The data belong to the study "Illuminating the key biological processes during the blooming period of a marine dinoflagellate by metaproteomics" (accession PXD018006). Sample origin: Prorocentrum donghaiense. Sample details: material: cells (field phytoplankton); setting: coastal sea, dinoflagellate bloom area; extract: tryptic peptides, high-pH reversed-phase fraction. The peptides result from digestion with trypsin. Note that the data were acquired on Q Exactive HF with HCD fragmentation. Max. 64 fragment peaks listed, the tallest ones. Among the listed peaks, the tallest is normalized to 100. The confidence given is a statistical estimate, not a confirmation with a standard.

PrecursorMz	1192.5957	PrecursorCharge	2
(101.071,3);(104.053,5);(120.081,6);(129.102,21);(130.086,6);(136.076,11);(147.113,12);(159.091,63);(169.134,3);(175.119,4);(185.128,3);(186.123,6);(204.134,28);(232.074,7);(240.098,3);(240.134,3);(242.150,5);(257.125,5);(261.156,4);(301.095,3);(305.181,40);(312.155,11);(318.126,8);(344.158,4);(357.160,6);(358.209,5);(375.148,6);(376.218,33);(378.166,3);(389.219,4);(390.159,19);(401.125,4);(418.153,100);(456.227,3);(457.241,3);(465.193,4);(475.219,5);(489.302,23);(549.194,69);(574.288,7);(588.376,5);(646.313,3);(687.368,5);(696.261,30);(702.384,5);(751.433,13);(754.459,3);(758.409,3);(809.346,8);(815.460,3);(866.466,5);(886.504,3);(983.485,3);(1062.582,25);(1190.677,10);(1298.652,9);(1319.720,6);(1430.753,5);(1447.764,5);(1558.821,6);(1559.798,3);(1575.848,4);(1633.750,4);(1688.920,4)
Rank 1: [+43.0058]-GMWMFLQQEKPVDYVLATGK, probable, 90%
Calculated mass: 2383.1705 Da
Error: +2.7 ppm
Precursor neutral mass: 2383.177 Da
Order not shown by the fragments: G1-M2, P11-V12
Ion assignments:
101.071: Q immonium
104.053: M immonium
120.081: F immonium
129.102: y1-H2O
130.086: y1-NH3
136.076: Y immonium
147.113: y1
159.091: W immonium
185.128: LA internal
186.123: y2-H2O
204.134: y2
232.074: b2
242.150: LQ internal
257.125: QQ internal
305.181: y3
312.155: PVD internal
318.126: MW internal
358.209: y4-H2O
376.218: y4
378.166: VDY internal
389.219: FLQ internal
390.159: a3
418.153: b3
465.193: WMF internal
475.219: PVDY internal
489.302: y5
549.194: b4
574.288: PVDYV internal
588.376: y6
687.368: PVDYVL internal
696.261: b5
751.433: y7
809.346: b6
866.466: y8
1062.582: y10
1190.677: y11
1319.720: y12
1430.753: y13-NH3
1447.764: y13
1558.821: y14-NH3
1575.848: y14
1633.750: b13
1688.920: y15